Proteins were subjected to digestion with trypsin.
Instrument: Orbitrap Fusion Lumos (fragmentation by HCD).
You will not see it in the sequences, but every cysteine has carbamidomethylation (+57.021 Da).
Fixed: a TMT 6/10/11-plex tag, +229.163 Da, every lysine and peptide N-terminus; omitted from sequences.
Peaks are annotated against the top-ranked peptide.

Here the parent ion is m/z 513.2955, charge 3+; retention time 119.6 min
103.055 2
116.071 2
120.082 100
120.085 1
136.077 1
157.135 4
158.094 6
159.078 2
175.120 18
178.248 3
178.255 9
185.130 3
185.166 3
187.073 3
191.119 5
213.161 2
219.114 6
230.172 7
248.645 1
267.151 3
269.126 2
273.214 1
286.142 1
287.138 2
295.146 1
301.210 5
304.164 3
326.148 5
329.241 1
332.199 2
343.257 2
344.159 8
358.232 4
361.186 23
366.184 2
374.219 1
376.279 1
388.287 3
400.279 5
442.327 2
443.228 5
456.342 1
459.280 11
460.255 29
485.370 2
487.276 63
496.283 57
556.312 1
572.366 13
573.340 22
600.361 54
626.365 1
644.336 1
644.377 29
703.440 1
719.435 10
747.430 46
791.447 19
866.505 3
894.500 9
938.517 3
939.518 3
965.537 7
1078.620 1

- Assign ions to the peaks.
  175.120 (y1+), 304.164 (y2+), 361.186 (y3+), 460.255 (y4+), 573.340 (y5+), 644.377 (y6+), 791.447 (y7+), 938.517 (y8+), 301.210 (b1+), 358.232 (b2+), 487.276 (b3+), 600.361 (b4+), 747.430 (b5+), 894.500 (b6+), 965.537 (b7+), 1078.620 (b8+), 158.094 (y1-NH3+), 287.138 (y2-NH3+), 344.159 (y3-NH3+), 443.228 (y4-NH3+), 556.312 (y5-NH3+), 626.365 (y6-H2O+), 273.214 (a1+), 459.280 (a3+), 572.366 (a4+), 719.435 (a5+), 866.505 (a6+), 157.135 (internal-AL-CO), 159.078 (internal-GE-CO), 185.130 (internal-AL), 185.166 (internal-LV-CO), 187.073 (internal-GE), 191.119 (internal-FA-CO), 213.161 (internal-LV), 219.114 (internal-FA), 267.151 (internal-FF-CO), 286.142 (internal-VGE), 295.146 (internal-FF), 332.199 (internal-FAL), 366.184 (internal-FFA), 120.082 (imm. F), 230.172 (cleaved tag), 939.518 (y8+ iso1)

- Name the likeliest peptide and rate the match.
  AGEIFFALVGER, probability 99%

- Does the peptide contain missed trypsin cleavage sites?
  None were missed.